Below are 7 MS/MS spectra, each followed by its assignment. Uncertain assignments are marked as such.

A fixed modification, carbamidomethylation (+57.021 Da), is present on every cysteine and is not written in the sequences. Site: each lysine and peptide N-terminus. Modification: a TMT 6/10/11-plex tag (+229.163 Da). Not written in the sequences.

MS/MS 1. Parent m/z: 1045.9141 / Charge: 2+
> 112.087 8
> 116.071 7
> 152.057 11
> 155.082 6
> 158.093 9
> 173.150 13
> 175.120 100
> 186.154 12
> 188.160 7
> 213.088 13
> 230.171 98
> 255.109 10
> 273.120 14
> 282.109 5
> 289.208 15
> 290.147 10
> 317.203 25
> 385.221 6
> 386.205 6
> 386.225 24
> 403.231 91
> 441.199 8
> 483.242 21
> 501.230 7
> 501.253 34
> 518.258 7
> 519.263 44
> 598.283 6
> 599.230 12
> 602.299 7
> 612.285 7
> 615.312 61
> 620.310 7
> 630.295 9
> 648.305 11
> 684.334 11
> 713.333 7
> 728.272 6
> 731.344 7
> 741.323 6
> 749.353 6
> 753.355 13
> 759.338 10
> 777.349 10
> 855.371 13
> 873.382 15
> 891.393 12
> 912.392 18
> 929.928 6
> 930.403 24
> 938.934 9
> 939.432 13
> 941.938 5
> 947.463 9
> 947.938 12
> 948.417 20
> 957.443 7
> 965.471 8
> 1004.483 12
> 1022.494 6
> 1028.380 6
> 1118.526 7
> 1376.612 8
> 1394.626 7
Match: SS[+79.9663]DEENGPPSS[+79.9663]PDLDR, fairly high
Modified residues: phosphorylation on S2 and phosphorylation on S11; Bond coverage: 9 of 15; Residues the ladder does not order: S2-D3, E5-G7, P8-S11
Fragment annotation:
112.087: R-NH3 immonium
155.082: int(GP)
158.093: y1-NH3
175.120: y1
213.088: int(PD)
230.171: whole tag
273.120: y2-NH3
289.208: a1
290.147: y2
317.203: b1
385.221: y3-H2O
386.205: y3-NH3
386.225: b2-H3PO4
403.231: y3
441.199: int(PDLD)
483.242: y9-H3PO4++
501.230: y4-NH3
501.253: b3-H3PO4
518.258: y4
598.283: y5-NH3
599.230: b3
615.312: y5
630.295: b4-H3PO4
684.334: y6-H3PO4
728.272: b4
759.338: b5-H3PO4
873.382: b6-H3PO4
930.403: b7-H3PO4
965.471: y9-H3PO4
1022.494: y10-H3PO4
1028.380: b7
1394.626: y13-H3PO4

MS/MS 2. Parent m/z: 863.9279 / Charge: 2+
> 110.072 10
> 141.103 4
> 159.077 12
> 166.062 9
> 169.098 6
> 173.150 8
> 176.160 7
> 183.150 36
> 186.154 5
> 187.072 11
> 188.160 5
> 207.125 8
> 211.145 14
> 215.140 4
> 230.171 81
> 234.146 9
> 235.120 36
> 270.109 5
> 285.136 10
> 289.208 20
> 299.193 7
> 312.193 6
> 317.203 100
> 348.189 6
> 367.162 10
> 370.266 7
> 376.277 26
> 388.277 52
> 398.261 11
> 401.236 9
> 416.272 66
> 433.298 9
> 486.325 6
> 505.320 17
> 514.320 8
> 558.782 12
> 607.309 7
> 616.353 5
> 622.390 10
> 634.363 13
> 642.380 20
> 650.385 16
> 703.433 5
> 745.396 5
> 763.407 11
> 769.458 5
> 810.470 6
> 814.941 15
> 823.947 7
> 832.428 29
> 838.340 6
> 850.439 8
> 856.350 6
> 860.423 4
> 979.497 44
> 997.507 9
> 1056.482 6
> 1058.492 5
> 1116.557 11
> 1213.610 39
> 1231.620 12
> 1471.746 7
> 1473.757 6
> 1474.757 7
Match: SVPHFS[+79.9663]EEEK, high
Modified residues: phosphorylation on S6; Bond coverage: 7 of 9; Residues the ladder does not order: P3-H4, F5-S6
Fragment annotation:
110.072: H immonium
207.125: int(PH-CO)
230.171: whole tag
235.120: int(PH)
285.136: int(HF)
289.208: a1
317.203: b1
376.277: y1
388.277: a2
398.261: b2-H2O
416.272: b2
505.320: y2
558.782: y7-H3PO4++
607.309: y8-H3PO4++
616.353: y3-H2O
622.390: a4
634.363: y3
650.385: b4
745.396: y4-H2O
763.407: y4
814.941: precursor-H3PO4++
832.428: y5-H3PO4
979.497: y6-H3PO4
1116.557: y7-H3PO4
1213.610: y8-H3PO4

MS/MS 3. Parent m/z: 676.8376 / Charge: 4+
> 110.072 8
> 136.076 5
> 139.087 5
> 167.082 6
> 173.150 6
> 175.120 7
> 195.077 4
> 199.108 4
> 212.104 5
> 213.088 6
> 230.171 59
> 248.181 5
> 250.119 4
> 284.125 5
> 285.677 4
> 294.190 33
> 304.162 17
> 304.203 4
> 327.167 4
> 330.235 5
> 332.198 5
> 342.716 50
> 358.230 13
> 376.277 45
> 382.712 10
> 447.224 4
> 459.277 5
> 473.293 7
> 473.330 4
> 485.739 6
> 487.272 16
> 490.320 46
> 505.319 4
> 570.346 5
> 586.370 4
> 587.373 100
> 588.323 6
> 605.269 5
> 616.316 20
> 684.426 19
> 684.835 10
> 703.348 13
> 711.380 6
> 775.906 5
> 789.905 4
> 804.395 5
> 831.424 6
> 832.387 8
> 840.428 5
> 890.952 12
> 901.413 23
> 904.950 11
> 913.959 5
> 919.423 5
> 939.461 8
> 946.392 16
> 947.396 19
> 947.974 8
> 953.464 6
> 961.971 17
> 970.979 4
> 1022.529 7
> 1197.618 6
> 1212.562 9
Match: QEESES[+79.9663]PVDRPLTENPPNK, high
Modified residues: phosphorylation on S6; Bond coverage: 9 of 18; Residues the ladder does not order: S6-N15
Fragment annotation:
212.104: int(NP)
230.171: whole tag
285.677: y3-NH3++
294.190: y3++
330.235: a1
342.716: y4++
358.230: b1
376.277: y1
459.277: a2
473.293: y2-NH3
487.272: b2
490.320: y2
570.346: y3-NH3
587.373: y3
588.323: a3
616.316: b3
684.426: y4
684.835: b10-H3PO4++
703.348: b4
789.905: b12-H3PO4++
804.395: a5
832.387: b5
840.428: b13-H3PO4++
901.413: b6-H3PO4
904.950: b14-H3PO4++
961.971: b15-H3PO4++
1212.562: b9-H3PO4

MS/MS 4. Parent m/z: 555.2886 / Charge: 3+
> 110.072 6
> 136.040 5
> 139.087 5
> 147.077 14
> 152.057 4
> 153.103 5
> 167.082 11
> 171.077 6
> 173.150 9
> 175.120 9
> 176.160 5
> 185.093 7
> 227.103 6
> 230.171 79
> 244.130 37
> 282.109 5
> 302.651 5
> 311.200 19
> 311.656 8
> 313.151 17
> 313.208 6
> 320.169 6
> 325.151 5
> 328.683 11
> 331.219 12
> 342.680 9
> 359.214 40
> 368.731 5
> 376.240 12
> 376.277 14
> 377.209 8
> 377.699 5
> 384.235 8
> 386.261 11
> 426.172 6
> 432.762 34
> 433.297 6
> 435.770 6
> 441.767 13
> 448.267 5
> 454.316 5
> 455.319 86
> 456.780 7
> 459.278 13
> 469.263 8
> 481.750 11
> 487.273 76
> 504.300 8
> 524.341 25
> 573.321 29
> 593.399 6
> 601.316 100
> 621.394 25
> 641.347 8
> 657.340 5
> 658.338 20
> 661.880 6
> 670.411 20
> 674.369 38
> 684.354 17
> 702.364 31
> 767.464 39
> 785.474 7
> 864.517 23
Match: EQNTPPKS[+79.9663]PQ, high
Modified residues: phosphorylation on S8; Bond coverage: 6 of 9; Residues the ladder does not order: P5-S8
Fragment annotation:
147.077: y1
227.103: y2-NH3
230.171: whole tag
244.130: y2
313.151: y3-H3PO4
331.219: a1
359.214: b1
384.235: y5-H3PO4++
432.762: y6-H3PO4++
455.319: int(PK)
459.278: a2
469.263: b2-H2O
481.750: y6++
487.273: b2
573.321: a3
601.316: b3
661.880: b8-H3PO4++
670.411: y4-H3PO4
674.369: a4
684.354: b4-H2O
702.364: b4
767.464: y5-H3PO4
864.517: y6-H3PO4

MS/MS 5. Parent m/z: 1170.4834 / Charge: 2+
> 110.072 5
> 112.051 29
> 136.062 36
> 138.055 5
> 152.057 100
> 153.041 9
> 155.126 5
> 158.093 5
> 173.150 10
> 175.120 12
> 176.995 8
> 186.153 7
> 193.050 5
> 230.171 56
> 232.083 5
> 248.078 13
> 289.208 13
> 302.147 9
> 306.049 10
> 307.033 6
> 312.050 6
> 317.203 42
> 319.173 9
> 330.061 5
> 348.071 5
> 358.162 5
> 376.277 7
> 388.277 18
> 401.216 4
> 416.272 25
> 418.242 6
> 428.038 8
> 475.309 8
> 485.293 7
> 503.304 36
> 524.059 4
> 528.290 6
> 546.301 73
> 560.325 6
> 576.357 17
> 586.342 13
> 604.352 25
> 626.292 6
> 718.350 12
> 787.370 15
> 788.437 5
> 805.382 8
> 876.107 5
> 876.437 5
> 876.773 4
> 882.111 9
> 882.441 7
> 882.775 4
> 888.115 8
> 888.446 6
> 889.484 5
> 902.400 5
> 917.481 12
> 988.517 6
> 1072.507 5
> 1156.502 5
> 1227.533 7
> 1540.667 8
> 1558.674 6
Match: SVSTPSEAGS[+79.9663]QDS[+79.9663]GDGAVGSR, high
Modified residues: phosphorylation on S10 and phosphorylation on S13; Bond coverage: 12 of 20; Residues the ladder does not order: P5-S6, G9-S13, G14-D15, G16-A17, G19-S20
Fragment annotation:
158.093: y1-NH3
175.120: y1
230.171: whole tag
289.208: a1
302.147: y3-NH3
317.203: b1
319.173: y3
388.277: a2
401.216: y4-NH3
416.272: b2
418.242: y4
475.309: a3
485.293: b3-H2O
503.304: b3
528.290: y6-H2O
546.301: y6
576.357: a4
586.342: b4-H2O
604.352: b4
718.350: y8
787.370: y9-H3PO4
788.437: b6
889.484: a7
902.400: y10-H3PO4
917.481: b7
988.517: b8

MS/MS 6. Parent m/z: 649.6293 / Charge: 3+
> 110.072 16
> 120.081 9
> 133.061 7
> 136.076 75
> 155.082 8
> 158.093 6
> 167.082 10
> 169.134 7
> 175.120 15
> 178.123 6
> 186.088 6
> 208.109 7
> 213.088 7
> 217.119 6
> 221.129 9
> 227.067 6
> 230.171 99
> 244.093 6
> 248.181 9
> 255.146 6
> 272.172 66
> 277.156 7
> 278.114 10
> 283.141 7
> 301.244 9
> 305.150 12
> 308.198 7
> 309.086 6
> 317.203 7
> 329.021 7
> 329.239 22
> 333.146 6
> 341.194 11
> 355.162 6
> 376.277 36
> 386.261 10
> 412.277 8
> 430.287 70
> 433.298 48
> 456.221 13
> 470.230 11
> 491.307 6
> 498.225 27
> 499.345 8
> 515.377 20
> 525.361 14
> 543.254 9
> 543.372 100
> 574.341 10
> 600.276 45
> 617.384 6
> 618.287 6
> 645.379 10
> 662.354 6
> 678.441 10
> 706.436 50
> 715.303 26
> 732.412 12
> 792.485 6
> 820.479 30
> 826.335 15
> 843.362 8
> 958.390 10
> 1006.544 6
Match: VTLYNADQDGSDS[+79.9663]PR, high
Modified residues: phosphorylation on S13; Bond coverage: 8 of 14; Residues the ladder does not order: A6-D7, Q8-S13
Fragment annotation:
136.076: Y immonium
158.093: y1-NH3
175.120: y1
186.088: int(NA)
230.171: whole tag
244.093: int(DQ)
255.146: y2-NH3
272.172: y2
277.156: int(LY)
278.114: int(YN)
301.244: a1
329.239: b1
341.194: y3-H3PO4
412.277: b2-H2O
430.287: b2
456.221: y4-H3PO4
515.377: a3
525.361: b3-H2O
543.254: y5-H3PO4
543.372: b3
600.276: y6-H3PO4
678.441: a4
706.436: b4
715.303: y7-H3PO4
792.485: a5
820.479: b5
843.362: y8-H3PO4
958.390: y9-H3PO4
1006.544: b7

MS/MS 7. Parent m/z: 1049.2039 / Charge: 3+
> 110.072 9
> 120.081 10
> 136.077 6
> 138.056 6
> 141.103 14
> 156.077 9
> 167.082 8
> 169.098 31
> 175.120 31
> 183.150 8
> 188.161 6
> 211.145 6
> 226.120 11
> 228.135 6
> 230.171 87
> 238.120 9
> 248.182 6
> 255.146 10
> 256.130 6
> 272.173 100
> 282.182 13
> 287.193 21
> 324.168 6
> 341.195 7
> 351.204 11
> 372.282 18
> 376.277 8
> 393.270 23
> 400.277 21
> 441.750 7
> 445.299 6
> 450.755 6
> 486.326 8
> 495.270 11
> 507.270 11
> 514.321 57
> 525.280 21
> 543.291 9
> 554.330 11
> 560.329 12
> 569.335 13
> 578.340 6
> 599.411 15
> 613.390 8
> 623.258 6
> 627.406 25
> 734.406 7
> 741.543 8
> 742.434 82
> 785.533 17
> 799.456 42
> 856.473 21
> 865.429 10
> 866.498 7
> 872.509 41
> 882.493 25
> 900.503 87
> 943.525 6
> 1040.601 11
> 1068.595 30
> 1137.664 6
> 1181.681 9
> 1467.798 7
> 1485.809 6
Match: GLNLDGTPALS[+79.9663]TLGGFSPASKPSS[+79.9663]PR, very low or GLNLDGTPALSTLGGFS[+79.9663]PASKPSS[+79.9663]PR, very low or GLNLDGTPALST[+79.9663]LGGFSPASKPSS[+79.9663]PR, very low
Fragment annotation under the best match:
120.081: F immonium
141.103: int(PA-CO)
169.098: int(PA)
175.120: y1
228.135: int(LN)
230.171: whole tag
238.120: int(GTP-H2O)
255.146: y2-NH3
256.130: int(GTP)
272.173: y2
282.182: int(PAL)
287.193: b1
341.195: y3-H3PO4
372.282: a2
400.277: b2
445.299: int(SK)
486.326: a3
514.321: b3
525.280: y5-H3PO4
569.335: y9-H3PO4++
599.411: a4
613.390: int(PASK)
623.258: y5
627.406: b4
742.434: b5
799.456: b6
872.509: a7
882.493: b7-H2O
900.503: b7
1040.601: y8-H3PO4
1068.595: b9
1137.664: y9-H3PO4
1181.681: b10
1485.809: y13-H3PO4

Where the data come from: Taxon: Mus musculus.